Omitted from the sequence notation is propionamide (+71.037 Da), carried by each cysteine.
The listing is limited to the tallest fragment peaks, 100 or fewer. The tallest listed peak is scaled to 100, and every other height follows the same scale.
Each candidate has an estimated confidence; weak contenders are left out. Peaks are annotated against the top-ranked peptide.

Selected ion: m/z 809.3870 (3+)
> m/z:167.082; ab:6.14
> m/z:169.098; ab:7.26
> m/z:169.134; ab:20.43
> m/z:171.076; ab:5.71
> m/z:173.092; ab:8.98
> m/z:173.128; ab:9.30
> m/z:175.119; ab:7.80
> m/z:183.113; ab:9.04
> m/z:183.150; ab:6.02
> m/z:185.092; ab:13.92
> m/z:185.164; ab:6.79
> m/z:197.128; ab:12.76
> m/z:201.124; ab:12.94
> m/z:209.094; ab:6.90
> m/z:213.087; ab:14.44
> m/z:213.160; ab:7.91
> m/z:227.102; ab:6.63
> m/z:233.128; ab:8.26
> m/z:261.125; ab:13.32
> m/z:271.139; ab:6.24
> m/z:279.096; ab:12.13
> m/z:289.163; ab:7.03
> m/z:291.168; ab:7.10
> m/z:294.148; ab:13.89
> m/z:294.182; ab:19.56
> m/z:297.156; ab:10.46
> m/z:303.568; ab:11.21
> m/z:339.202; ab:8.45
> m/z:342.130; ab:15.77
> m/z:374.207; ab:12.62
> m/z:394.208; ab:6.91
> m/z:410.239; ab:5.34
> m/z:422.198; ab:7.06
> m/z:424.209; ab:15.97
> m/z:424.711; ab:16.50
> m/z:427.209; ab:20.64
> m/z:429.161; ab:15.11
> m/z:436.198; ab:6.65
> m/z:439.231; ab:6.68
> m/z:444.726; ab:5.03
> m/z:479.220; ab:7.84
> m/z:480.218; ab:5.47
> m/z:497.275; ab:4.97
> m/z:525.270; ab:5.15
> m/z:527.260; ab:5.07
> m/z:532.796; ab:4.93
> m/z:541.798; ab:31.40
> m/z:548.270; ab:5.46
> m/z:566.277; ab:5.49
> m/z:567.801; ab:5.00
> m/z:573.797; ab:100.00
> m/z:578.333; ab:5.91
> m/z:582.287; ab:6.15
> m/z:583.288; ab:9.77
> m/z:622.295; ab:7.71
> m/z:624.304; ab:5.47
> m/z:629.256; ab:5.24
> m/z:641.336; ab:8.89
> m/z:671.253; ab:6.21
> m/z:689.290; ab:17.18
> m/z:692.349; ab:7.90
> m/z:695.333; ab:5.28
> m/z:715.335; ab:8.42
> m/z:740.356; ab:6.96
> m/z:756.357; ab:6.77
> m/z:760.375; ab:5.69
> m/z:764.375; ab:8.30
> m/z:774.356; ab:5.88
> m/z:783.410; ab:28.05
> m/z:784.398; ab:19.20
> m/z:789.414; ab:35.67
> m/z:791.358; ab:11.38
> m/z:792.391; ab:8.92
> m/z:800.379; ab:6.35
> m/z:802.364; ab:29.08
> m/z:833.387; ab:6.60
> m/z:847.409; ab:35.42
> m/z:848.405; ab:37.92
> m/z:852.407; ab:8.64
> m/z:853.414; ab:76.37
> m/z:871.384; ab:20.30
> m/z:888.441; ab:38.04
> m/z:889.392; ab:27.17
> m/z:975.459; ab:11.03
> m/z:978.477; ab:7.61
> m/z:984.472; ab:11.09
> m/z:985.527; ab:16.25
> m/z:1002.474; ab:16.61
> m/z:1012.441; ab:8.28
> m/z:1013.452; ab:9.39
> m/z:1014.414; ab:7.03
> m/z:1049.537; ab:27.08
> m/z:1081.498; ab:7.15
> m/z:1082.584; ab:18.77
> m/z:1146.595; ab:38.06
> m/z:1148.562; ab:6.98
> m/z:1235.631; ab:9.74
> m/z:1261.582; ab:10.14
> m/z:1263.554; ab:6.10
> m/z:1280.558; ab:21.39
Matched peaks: y2 +M(ox)K = 294.148, y5 +FTV = 641.336, y6 +D = 756.357, y7 +P = 853.414, y7++ = 427.209, y9 +PV = 1049.537, y9++ = 525.270, y10 +P = 1146.595, y10++ = 573.797, b2 +SP = 185.092, b4 +ED = 429.161, b6 +PY = 689.290, b7 +L = 802.364, b8 +S = 889.392, b9 +I = 1002.474, b11 +YD = 1280.558, y5-NH3 = 624.304, y7-CH4SO = 789.414, y10-CH4SO = 1082.584, y10-CH4SO++ = 541.798, y11-H2O++ = 622.295, y13-H2O++ = 760.375, b2-H2O = 167.082, b8-H2O = 871.384, b9-H2O = 984.472, PPV internal = 294.182, PED internal = 342.130, PYL internal = 374.207
First choice: SPEDPYLSIYDPPVPDFTVM(ox)K (99%)
Mods: oxidation on M20 | Chemical formula: C112H164N22O36S | Calculated monoisotopic mass: 2425.1399 Da | Matched intensity: 47% | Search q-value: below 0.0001 | Residues the ladder does not order: S1-P2, E3-D4, P5-Y6, Y10-D11, P13-V14, F17-V19, M20-K21

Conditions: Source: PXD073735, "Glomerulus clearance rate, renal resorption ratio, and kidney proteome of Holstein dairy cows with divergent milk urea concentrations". Organism of origin: Bos taurus. Sample conditions: strain: German Holstein; material: kidney cortex and medulla; medium: total mixed ration, 15% crude protein. Protease used: trypsin. Data were collected on Q Exactive HF.